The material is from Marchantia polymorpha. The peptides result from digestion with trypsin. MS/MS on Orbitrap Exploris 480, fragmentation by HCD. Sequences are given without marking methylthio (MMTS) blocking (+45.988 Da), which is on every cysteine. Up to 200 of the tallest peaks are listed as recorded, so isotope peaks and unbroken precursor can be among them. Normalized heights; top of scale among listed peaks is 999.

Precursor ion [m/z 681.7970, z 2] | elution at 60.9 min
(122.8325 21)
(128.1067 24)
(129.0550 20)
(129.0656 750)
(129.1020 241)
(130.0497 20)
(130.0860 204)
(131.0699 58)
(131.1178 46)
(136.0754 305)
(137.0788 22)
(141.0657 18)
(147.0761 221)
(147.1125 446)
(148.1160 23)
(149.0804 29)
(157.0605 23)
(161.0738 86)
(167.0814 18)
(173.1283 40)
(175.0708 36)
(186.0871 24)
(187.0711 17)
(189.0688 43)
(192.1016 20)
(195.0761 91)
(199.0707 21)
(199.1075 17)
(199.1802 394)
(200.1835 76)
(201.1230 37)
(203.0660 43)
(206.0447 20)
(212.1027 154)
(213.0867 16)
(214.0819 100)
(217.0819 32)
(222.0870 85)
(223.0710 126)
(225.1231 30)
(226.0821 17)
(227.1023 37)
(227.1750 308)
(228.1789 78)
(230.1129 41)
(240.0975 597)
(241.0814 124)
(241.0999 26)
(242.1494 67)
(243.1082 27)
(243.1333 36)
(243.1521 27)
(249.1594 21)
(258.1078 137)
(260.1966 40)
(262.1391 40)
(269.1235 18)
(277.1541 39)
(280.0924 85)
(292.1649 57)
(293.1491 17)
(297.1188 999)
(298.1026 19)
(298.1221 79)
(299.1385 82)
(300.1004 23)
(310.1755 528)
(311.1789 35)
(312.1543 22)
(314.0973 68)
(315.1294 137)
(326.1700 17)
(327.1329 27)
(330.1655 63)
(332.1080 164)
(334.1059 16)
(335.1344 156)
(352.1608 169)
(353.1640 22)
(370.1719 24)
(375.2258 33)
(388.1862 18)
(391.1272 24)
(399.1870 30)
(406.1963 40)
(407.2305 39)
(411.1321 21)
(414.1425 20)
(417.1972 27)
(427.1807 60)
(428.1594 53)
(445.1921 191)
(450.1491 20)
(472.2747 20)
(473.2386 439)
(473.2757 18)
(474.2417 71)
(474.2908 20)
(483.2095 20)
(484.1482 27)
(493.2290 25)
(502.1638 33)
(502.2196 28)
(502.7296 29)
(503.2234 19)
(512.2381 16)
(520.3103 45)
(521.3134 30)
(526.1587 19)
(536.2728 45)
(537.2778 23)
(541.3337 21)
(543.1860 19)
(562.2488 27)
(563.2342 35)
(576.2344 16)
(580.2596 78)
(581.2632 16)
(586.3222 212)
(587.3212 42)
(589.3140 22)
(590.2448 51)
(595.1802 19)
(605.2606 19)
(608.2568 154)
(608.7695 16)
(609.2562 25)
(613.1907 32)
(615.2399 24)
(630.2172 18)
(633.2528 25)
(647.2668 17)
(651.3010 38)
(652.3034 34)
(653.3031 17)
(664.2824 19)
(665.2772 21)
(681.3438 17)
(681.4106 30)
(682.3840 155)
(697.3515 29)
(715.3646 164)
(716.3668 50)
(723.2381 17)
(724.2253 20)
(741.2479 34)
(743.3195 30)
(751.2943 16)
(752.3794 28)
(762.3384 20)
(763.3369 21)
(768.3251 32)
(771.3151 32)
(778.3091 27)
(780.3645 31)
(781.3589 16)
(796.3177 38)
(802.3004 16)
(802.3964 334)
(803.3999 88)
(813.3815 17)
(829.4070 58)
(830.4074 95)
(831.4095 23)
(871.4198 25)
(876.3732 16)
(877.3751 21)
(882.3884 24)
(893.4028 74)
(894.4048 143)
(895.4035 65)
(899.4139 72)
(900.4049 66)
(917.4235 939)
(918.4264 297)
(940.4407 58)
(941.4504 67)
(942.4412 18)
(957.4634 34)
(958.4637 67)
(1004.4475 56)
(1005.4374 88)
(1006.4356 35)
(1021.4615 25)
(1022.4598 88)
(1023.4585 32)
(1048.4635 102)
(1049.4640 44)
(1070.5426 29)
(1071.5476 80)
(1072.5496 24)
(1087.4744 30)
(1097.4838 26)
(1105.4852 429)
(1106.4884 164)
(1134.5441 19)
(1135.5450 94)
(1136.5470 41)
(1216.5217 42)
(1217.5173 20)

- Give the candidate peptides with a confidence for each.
  EQGMN[+0.9840]SELYYK
Estimated probability: 0.99

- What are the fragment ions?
  147.1125 = y1 +K, 310.1755 = y2 +Y, 473.2386 = y3 +Y, 586.3222 = y4 +L, 715.3646 = y5 +E, 802.3964 = y6 +S, 917.4235 = y7 +N[+0.9840], 1048.4635 = y8 +M, 1105.4852 = y9 +G, 258.1078 = b2 +EQ, 315.1294 = b3 +G, 129.1020 = y1-H2O, 130.0860 = y1-NH3, 292.1649 = y2-H2O, 293.1491 = y2-NH3, 697.3515 = y5-H2O, 899.4139 = y7-H2O, 900.4049 = y7-NH3, 1087.4744 = y9-H2O, 1216.5217 = y10-NH3, 240.0975 = b2-H2O, 241.0814 = b2-NH3, 297.1188 = b3-H2O, 298.1026 = b3-NH3, 428.1594 = b4-H2O, 543.1860 = b5-H2O, 630.2172 = b6-H2O, 230.1129 = a2, 161.0738 = GM-CO internal, 175.0708 = N[+0.9840]S-CO internal, 186.0871 = QG internal, 189.0688 = GM internal, 199.0707 = SE-H2O internal, 203.0660 = N[+0.9840]S internal, 217.0819 = SE internal, 225.1231 = EL-H2O internal, 243.1333 = EL internal, 249.1594 = LY-CO internal, 277.1541 = LY internal, 299.1385 = YY-CO internal, 312.1543 = SEL-H2O internal, 314.0973 = N[+0.9840]SE-H2O internal, 327.1329 = YY internal, 330.1655 = SEL internal, 332.1080 = N[+0.9840]SE internal, 334.1059 = MN[+0.9840]S internal, 388.1862 = ELY-H2O internal, 391.1272 = GMN[+0.9840]S internal, 406.1963 = ELY internal, 445.1921 = N[+0.9840]SEL internal, 493.2290 = SELY internal, 136.0754 = immonium Y, 137.0788 = immonium Y iso1, 148.1160 = y1 iso1, 241.0999 = b2-H2O iso1, 298.1221 = b3-H2O iso1, 311.1789 = y2 iso1, 474.2417 = y3 iso1, 587.3212 = y4 iso1, 716.3668 = y5 iso1, 803.3999 = y6 iso1, 918.4264 = y7 iso1, 1049.4640 = y8 iso1, 1106.4884 = y9 iso1, 1217.5173 = y10-NH3 iso1

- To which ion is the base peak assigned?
  Assignment for m/z 297.1188: b3-H2O, i.e. the first 3 residues (EQG), charge 1+ after loss of water.

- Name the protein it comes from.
  Eukaryotic translation initiation factor 5B (AXG93_4242s1090, A0A176VVP8), residues 1112 to 1122 (other genes whose proteins hold it: 1).

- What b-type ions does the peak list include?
  b2 and b3.